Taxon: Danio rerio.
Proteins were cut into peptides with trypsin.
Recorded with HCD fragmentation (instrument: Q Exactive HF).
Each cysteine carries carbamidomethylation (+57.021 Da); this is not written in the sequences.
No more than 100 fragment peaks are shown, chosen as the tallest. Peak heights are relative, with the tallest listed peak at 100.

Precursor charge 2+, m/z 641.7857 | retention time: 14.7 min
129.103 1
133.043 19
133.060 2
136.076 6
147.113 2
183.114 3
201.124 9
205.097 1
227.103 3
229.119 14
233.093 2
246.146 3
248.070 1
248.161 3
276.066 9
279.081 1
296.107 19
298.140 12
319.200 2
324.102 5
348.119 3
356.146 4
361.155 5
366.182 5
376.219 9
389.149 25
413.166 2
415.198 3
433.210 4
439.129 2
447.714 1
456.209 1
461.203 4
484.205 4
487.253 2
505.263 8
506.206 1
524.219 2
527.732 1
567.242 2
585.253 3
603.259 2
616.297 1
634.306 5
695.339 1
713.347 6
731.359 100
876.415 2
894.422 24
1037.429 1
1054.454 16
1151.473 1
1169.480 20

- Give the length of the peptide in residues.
  Residue count: 11.

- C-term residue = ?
  K, that is, lysine.

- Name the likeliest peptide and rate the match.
  IDCYPEEGATK
ID confidence: confident, 99%

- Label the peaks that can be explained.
  731.359  y(7)
389.149  b(3)
894.422  y(8)
1169.480  y(10)
133.043  imm. C(cam)
296.107  int(CY-28)
1054.454  y(9)
229.119  b(2)
376.219  y(4)
201.124  a(2)
276.066  int(DC)
505.263  y(5)
136.076  imm. Y
713.347  y(7)-18
366.182  y(7)^2+
361.155  a(3)
634.306  y(6)
324.102  int(CY)
484.205  int(PEEGA)
356.146  int(PEE)
585.253  int(PEEGAT)
248.161  y(2)
227.103  int(PE)
876.415  y(8)-18
413.166  int(PEEG)
319.200  y(3)
439.129  int(DCY)
147.113  y(1)
487.253  y(5)-18
1151.473  y(10)-18
248.070  int(DC-28)
527.732  y(9)^2+
616.297  y(6)-18
447.714  y(8)^2+
1037.429  y(9)-17
129.103  y(1)-18

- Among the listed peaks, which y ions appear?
  y1, y2, y3, y4, y5, y6, y7, y8, y9 and y10.

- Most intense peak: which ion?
  m/z 731.359, ion y(7), the last 7 residues (PEEGATK), charge 1+.

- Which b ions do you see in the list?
  b2 and b3.

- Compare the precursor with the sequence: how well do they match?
  Since the calculated m/z is 641.7846, the error works out to +1.7 ppm.